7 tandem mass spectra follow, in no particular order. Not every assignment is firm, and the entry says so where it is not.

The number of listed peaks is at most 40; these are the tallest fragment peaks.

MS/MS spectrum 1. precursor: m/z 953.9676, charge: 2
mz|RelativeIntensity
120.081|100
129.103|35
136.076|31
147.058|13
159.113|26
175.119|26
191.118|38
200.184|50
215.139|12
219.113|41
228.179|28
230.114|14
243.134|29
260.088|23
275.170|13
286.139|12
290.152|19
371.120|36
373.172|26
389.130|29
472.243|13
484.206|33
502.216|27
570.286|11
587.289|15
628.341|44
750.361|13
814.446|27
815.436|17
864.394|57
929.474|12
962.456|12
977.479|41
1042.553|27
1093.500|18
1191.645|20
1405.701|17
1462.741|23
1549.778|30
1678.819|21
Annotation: 175.119 y1 +R, 628.341 y5, 814.446 y7 +SV, 929.474 y8 +D, 1042.553 y9 +L, 1462.741 y13, 1093.500 b10, 159.113 a2
Sequences that fit:
- SVEELVADLDSVPENIR, carrying a sodium ion in place of a proton (+21.982 Da) at an undetermined site: 40%
- none of these: 60%

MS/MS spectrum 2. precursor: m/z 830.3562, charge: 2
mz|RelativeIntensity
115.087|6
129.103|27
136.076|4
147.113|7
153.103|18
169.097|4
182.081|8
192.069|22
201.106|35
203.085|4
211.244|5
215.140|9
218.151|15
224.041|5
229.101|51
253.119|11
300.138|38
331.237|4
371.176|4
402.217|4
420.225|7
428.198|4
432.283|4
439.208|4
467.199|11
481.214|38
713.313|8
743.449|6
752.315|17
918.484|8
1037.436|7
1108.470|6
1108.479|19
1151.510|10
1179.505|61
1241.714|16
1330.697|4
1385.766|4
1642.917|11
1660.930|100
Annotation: 182.081 y1 +Y, 253.119 y2 +A, 481.214 y4 +PM, 467.199 b5, 752.315 b8 +PGM, 1037.436 b11 +PMG, 1108.470 b12 +A, 1179.505 b13 +A, 439.208 a5, 1151.510 a13, 300.138 int APM, 371.176 int AAPM, 428.198 int PMGAA, 136.076 imm Y
Sequences that fit:
- ANSGHPGMPMGAAPMAY: 90%

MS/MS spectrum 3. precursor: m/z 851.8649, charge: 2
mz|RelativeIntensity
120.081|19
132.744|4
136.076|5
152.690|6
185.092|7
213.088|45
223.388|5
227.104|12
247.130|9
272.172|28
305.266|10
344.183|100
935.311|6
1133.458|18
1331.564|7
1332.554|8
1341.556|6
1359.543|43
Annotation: 247.130 y2 +DL, 344.183 y3 +P, 1133.458 b9, 1359.543 b11 +PE, 1341.556 b11-H2O, 185.092 int PD-CO, 213.088 int PD, 227.104 int PE, 120.081 imm F, 136.076 imm Y
Sequences that fit:
- EGSDDYRYFPEPDL: 60%
- none of these: 40%

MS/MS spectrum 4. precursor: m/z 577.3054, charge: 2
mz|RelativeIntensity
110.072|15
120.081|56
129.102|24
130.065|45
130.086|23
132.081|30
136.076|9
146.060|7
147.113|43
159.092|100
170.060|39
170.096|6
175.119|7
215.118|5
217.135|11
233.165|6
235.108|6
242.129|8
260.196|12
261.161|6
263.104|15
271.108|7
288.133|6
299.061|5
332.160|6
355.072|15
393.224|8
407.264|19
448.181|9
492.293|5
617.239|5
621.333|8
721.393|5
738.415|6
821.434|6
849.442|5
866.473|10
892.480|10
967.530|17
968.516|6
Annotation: 147.113 y1 +K, 260.196 y2 +L, 407.264 y3 +F, 738.415 y5 +W[Dioxidation]I, 866.473 y6 +Q, 967.530 y7 +T, 288.133 b2 +WT, 129.102 y1-H2O, 130.086 y1-NH3, 721.393 y5-NH3, 849.442 y6-NH3, 617.239 b4-NH3, 233.165 int IF-CO, 261.161 int IF, 332.160 int W[Dioxidation]I, 448.181 int TQW[Dioxidation], 120.081 imm F, 159.092 imm W
Sequences that fit:
- WTQW[Dioxidation]IFLK: 90%

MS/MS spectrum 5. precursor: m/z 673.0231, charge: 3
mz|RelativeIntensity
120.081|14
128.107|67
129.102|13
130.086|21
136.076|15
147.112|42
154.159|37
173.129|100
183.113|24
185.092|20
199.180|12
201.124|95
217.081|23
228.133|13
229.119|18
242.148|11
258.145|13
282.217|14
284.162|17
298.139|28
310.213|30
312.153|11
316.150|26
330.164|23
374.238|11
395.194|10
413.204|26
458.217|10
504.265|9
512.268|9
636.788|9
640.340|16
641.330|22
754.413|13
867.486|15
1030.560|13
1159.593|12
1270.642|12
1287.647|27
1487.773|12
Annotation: 147.112 y1 +K, 504.265 y4 +EVQ[Deamidated], 641.330 y5 +H, 754.413 y6 +L, 867.486 y7 +L, 1030.560 y8 +Y, 1159.593 y9 +E, 1287.647 y10 +Q, 1487.773 y12 +TV, 201.124 b2 +VT, 316.150 b3 +D, 129.102 y1-H2O, 130.086 y1-NH3, 258.145 y2-H2O, 1270.642 y10-NH3, 183.113 b2-H2O, 298.139 b3-H2O, 512.268 b5-H2O, 173.129 a2, 217.081 int TD, 228.133 int VQ, 229.119 int DL, 312.153 int TDL-H2O, 330.164 int TDL, 136.076 imm Y
Sequences that fit:
- VTDLTTVQEYLLHEVQ[Deamidated]K: 70%
- none of these: 30%

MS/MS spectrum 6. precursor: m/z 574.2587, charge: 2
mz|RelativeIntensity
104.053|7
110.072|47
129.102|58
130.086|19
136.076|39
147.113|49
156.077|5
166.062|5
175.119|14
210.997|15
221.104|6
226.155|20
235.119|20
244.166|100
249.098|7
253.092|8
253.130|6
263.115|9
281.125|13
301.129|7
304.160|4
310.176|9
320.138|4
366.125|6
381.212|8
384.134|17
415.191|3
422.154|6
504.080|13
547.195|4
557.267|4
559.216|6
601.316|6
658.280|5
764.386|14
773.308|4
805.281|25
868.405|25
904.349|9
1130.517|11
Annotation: 147.113 y1 +K, 244.166 y2 +P, 601.316 y5 +EEV, 764.386 y6 +Y, 384.134 b3 +MDH, 547.195 b4 +Y, 805.281 b6 +EE, 904.349 b7 +V, 129.102 y1-H2O, 130.086 y1-NH3, 226.155 y2-H2O, 366.125 b3-H2O, 253.092 int DH, 301.129 int HY, 422.154 int YEE, 559.216 int HYEE, 104.053 imm M, 110.072 imm H, 136.076 imm Y
Sequences that fit:
- MDHYEEVPK: 99%

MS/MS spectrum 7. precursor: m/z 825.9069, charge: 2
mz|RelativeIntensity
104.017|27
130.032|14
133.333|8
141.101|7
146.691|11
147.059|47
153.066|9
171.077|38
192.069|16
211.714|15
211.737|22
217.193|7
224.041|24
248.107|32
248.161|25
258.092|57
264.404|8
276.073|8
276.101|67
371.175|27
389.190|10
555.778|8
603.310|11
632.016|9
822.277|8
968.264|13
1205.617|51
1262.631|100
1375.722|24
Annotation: 248.161 y2 +TK, 1205.617 y11, 603.310 y11++, 1262.631 y12 +G, 1375.722 y13 +I, 276.101 b2 +C[+71.0371]T, 389.190 b3 +I, 258.092 b2-H2O, 371.175 b3-H2O, 147.059 a1, 248.107 a2
Sequences that fit:
- C[+71.0371]TIGPASESIEMLTK: 90%

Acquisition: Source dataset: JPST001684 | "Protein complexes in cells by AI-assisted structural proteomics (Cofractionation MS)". In terms of species, the sample is from Bacillus subtilis subsp. subtilis str. 168. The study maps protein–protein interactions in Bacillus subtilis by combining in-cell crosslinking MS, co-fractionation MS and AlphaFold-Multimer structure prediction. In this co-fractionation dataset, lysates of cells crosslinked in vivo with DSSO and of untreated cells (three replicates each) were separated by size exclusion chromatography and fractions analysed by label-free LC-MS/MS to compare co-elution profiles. The enzyme used for digestion was trypsin. The instrument in this experiment was Q Exactive.